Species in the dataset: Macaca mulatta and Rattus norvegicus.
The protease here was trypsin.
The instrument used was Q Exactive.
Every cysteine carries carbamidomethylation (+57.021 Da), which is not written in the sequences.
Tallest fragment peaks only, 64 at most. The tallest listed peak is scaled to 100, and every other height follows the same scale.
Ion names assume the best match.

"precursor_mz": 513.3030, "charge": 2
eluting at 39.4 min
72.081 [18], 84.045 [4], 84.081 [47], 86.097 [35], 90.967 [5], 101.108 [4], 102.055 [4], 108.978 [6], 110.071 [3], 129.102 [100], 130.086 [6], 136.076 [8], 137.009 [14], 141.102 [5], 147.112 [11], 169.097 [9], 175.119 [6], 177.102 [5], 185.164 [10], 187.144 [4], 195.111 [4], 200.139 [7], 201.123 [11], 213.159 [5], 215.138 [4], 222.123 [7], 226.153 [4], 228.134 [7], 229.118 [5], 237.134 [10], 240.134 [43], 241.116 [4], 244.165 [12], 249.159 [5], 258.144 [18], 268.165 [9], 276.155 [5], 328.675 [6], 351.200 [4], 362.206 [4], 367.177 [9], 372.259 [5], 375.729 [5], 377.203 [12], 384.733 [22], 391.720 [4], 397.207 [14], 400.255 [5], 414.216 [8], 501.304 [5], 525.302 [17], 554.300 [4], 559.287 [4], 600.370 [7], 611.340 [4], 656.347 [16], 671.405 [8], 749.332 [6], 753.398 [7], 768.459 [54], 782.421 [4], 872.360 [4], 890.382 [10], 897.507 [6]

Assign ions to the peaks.
72.081 [imm V]; 84.045 [imm E-H2O]; 84.081 [imm K-NH3]; 101.108 [a1]; 102.055 [imm E]; 129.102 [y1-H2O]; 130.086 [y1-NH3]; 147.112 [y1]; 226.153 [y2-H2O]; 240.134 [b2-H2O]; 241.116 [b2-NH3]; 244.165 [y2]; 258.144 [b2]; 268.165 [PAV internal]; 372.259 [y3]; 375.729 [y7-H2O(2+)]; 384.733 [y7(2+)]; 391.720 [b7(2+)]; 397.207 [EPAV internal]; 501.304 [y4]; 525.302 [b5]; 600.370 [y5]; 671.405 [y6]; 768.459 [y7]; 897.507 [y8]

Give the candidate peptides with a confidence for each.
KEPAVEKPK [firm, 99%]

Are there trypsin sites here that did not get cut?
Missed cleavage count: 1; located after K1.

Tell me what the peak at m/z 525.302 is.
The ion b5 gives the peak at m/z 525.302; it corresponds to the first 5 residues (KEPAV), charge 1+.

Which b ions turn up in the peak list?
b2, b5 and b7.

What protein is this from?
Neurofilament heavy polypeptide (NEFH, A0A5F7ZGF5, Macaca mulatta), residues 873 to 881; number of other genes with the same peptide: 1.